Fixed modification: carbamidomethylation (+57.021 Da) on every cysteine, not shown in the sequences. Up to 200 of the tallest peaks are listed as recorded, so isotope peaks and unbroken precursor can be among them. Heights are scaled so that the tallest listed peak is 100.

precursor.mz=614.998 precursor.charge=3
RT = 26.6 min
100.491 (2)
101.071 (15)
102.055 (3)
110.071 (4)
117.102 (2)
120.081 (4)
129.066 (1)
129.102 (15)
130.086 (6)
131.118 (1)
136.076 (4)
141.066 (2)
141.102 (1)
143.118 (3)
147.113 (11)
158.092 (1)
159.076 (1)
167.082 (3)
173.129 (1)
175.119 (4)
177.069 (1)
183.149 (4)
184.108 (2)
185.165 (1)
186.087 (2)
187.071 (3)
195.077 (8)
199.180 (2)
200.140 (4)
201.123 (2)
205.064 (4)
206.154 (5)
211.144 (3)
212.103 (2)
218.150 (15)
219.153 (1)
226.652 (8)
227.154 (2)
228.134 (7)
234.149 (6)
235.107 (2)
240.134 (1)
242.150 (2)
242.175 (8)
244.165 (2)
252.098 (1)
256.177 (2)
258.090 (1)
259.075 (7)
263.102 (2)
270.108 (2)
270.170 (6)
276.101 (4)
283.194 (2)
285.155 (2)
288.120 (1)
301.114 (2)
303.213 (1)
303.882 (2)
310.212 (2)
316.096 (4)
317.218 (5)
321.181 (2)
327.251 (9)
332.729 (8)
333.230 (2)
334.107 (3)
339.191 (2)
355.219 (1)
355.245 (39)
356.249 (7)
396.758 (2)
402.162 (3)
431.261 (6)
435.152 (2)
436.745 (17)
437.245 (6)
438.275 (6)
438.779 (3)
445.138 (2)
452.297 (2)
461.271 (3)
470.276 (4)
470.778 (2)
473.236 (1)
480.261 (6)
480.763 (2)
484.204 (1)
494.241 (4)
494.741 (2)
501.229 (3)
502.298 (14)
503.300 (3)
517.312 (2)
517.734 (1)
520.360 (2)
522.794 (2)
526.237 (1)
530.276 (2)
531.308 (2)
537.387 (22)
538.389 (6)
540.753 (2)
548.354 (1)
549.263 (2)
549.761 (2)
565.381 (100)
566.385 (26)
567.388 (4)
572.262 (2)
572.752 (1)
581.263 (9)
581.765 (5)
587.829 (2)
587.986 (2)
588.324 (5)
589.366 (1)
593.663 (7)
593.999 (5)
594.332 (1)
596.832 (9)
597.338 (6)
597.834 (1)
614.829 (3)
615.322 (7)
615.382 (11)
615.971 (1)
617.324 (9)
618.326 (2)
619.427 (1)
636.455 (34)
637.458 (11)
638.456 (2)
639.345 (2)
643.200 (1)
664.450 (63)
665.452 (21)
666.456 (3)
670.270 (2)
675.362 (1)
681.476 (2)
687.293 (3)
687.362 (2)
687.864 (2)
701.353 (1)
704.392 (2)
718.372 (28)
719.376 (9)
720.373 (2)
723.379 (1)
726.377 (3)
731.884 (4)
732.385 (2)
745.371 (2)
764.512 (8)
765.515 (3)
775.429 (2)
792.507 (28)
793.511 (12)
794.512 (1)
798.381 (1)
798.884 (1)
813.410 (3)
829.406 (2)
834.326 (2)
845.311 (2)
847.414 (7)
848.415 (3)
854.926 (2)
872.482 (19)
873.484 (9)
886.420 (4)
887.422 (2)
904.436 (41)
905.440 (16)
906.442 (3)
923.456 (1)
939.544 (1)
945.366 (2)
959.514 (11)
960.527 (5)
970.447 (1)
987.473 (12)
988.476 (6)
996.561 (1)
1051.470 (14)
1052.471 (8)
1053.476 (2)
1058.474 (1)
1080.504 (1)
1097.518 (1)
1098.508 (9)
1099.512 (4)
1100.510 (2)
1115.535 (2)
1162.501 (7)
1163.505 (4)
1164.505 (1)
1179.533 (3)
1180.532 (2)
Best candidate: RVVPLVQM[Oxidation]GETDANVAK, 99%
PTMs: oxidation on M8
Elemental formula: C78H135N23O26S
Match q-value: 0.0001
Protein's organism: Homo sapiens
Measured neutral mass: 1841.972 Da
What each peak is: 565.381 b5, 664.450 b6, 904.436 y9, 355.245 b3, 636.455 a6, 792.507 b7, 718.372 y7, 566.385 b5 13C, 537.387 a5, 665.452 b6 13C, 905.440 y9 13C, 101.071 imm Q, 129.102 y1-H2O, 218.150 y2, 502.298 y5, 1051.470 y10, 987.473 y10-CH4SO, 793.511 b7 13C, 147.113 y1, 637.458 a6 13C, 617.324 y6, 327.251 a3, 581.263 y11-H2O²⁺, 719.376 y7 13C, 332.729 b6²⁺, 764.512 a7, 226.652 b4²⁺, 1052.471 y10 13C, 1162.501 y11-NH3, 228.134 internal-VQ, 356.249 b3 13C, 847.414 y8, 593.663 p-CH4SO³⁺, 130.086 y1-NH3, 431.261 y4, 988.476 y10-CH4SO 13C, 538.389 a5 13C, 593.999 p-CH4SO³⁺ 13C, 317.218 y3, 581.765 y11-H2O²⁺ 13C, 1163.505 y11-NH3 13C, 316.096 internal-M[Oxidation]GE-H2O, 470.276 b8²⁺, 886.420 y9-H2O, 276.101 internal-QM[Oxidation], 200.140 y2-H2O, 120.081 b2-NH3²⁺, 494.241 y10-CH4SO²⁺, 205.064 internal-M[Oxidation]G, 567.388 b5 13C2, 183.149 internal-PL-CO, 402.162 internal-TDAN, 211.144 internal-PL, 906.442 y9 13C2, 187.071 internal-GE, 334.107 internal-M[Oxidation]GE, 461.271 b8-H2O²⁺, 102.055 imm E, 666.456 b6 13C2, 503.300 y5 13C, 765.515 a7 13C, 1179.533 y11, 848.415 y8 13C, 227.154 b4²⁺ 13C, 1053.476 y10 13C2, 887.422 y9-H2O 13C, 256.177 b2, 618.326 y6 13C, 186.087 internal-AN, 333.230 b6²⁺ 13C, 1115.535 y11-CH4SO, 396.758 b7²⁺, 452.297 b4, 301.114 internal-DAN, 270.108 internal-GET-H2O, 494.741 y10-CH4SO²⁺ 13C, 285.155 internal-ANV, 435.152 internal-M[Oxidation]GET, 720.373 y7 13C2, 310.212 internal-VPL, 470.778 b8²⁺ 13C, 829.406 y8-H2O, 1180.532 y11 13C, 201.123 y2-NH3, 283.194 b5²⁺, 638.456 a6 13C2, 594.332 p-CH4SO³⁺ 13C2, 158.092 internal-AN-CO, 159.076 internal-GE-CO, 526.237 y10²⁺, 996.561 b9, 1164.505 y11-NH3 13C2, 288.120 internal-GET, 794.512 b7 13C2, 548.354 b5-NH3, 939.544 b8, 219.153 y2 13C, 177.069 internal-M[Oxidation]G-CO

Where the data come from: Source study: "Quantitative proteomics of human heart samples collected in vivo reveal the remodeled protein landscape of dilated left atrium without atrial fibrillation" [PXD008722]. Sample organism: Homo sapiens. The sample: material: right atrium biopsy; clinical group: mitral valve regurgitation; fraction: 8. Digestion enzyme: trypsin. The fragmentation method was HCD, and the measurements were made on Q Exactive.